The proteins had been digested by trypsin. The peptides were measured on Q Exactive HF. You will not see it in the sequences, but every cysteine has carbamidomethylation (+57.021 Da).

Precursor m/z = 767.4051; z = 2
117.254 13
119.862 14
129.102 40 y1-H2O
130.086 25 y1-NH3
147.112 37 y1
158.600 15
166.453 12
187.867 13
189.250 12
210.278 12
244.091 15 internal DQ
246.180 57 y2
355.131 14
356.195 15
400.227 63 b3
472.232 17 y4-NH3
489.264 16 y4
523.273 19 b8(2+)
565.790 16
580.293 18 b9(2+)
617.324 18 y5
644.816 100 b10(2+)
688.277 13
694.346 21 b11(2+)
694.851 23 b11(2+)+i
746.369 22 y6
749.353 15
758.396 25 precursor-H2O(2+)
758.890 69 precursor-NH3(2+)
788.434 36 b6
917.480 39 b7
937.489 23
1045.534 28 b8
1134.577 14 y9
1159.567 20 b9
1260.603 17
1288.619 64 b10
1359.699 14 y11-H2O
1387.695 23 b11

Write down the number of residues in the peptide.
Number of residues: 12.

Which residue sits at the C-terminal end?
Residue: lysine (K).

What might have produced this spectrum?
- RKDQFLEQNEVK - 99%